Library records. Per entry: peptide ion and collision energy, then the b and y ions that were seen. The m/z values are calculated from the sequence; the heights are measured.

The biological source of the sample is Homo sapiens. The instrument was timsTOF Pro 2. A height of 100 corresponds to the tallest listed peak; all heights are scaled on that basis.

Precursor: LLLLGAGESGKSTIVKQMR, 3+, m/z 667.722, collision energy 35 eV
227.1754  25 b2
340.2595  24 b3
434.2180  12 y3
562.3130  44 y4
574.3344  48 y10^2
617.8505  31 y11^2
661.3814  100 y5
682.3718  60 y12^2
710.8824  67 y13^2
746.4011  39 y14^2
774.4655  56 y6
774.9117  89 y15^2
831.4538  93 y16^2
875.5131  13 y7
887.9958  12 y17^2
962.5452  12 y8
1147.6616  49 y10
1234.6936  73 y11
1363.7362  12 y12
1661.9003  34 y16

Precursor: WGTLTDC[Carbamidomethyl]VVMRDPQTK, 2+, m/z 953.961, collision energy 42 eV
458.2398  58 b4
473.2718  83 y4
588.2988  100 y5
674.3144  92 b6
744.3999  73 y6
875.4404  38 y7
974.5088  72 y8
1073.5771  17 y9
1233.6078  31 y10
1319.6235  15 b11
1348.6348  29 y11
1434.6504  44 b12
1449.6825  63 y12
1562.7665  14 y13

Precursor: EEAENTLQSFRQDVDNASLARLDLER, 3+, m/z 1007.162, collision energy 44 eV
330.1296  52 b3
417.2456  71 y3
459.1722  30 b4
493.2931  19 y8^2
573.2151  14 b5
629.3491  29 y11^2
674.2628  14 b6
736.3968  75 y13^2
1009.5244  100 y17^2
1149.5059  45 b10
1302.1202  60 b23^2
1423.1836  16 b25^2
1433.6655  29 b12
1471.7864  16 y13
1548.6925  32 b13

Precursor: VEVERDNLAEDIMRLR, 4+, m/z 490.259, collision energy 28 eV
288.1759  7 y4^2
344.7180  100 y5^2
402.2314  17 y6^2
502.2713  61 y8^2
558.8134  8 y9^2
615.8348  59 y10^2
688.4286  34 y5
728.3574  7 b6
803.4556  15 y6
842.4003  29 b7
892.4540  20 b15^2

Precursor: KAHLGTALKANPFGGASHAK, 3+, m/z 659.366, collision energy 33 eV
337.1983  29 b3
340.1979  15 b7^2
355.2088  27 y3
436.2247  100 y9^2
442.2408  29 y4
450.2823  66 b4
460.7874  60 b9^2
496.3060  34 b10^2
507.3038  34 b5
513.2780  39 y5
528.7647  45 y11^2
553.3275  61 b11^2
570.2994  12 y6
601.8538  71 b12^2
608.3515  26 b6
627.3209  66 y7
649.3542  30 y13^2
675.3881  27 b13^2
679.3886  70 b7
763.9073  29 y16^2
774.3893  49 y8
792.4727  65 b8
871.4421  74 y9
888.9788  46 y18^2
924.4974  12 y19^2
985.4850  12 y10
991.6047  34 b10
1056.5221  26 y11
1184.6171  30 y12

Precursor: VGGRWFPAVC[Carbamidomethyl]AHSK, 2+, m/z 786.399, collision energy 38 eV
370.2197  40 b4
371.2037  83 y3
442.2408  18 y4
556.2991  100 b5
602.2715  55 y5
701.3399  67 y6
703.3674  75 b6
869.4298  17 y8
871.4573  78 b8
970.5258  18 b9
1130.5564  70 b10
1201.5935  80 b11
1202.5775  58 y10
1338.6525  38 b12

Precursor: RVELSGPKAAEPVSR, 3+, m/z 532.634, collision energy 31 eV
370.2085  24 b7^2
385.2194  60 b3
458.2722  62 y4
469.7745  40 b9^2
498.3035  9 b4
505.2931  47 b10^2
506.2827  8 y10^2
569.8144  30 b11^2
585.3355  8 b5
587.3148  19 y5
606.3408  44 y12^2
618.3408  37 b12^2
642.3569  100 b6
658.3519  37 y6
729.3890  95 y7
857.4839  24 y8
867.5047  19 b8
938.5418  34 b9
1009.5789  52 b10
1011.5582  39 y10

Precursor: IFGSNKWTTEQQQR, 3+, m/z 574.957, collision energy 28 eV
303.1775  77 y2
431.2361  56 y3
559.2947  100 y4
602.8071  61 y9^2
688.3373  13 y5
731.8553  14 y12^2
789.3849  75 y6
805.3895  86 y13^2
890.4326  79 y7
1076.5120  58 y8

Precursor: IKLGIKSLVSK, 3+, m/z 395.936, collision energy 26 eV
234.1448  13 y2
333.2133  100 y3
416.2686  67 y8^2
446.2973  25 y4
472.8106  44 y9^2
533.3293  66 y5
661.4243  23 y6
774.5084  31 y7
831.5298  53 y8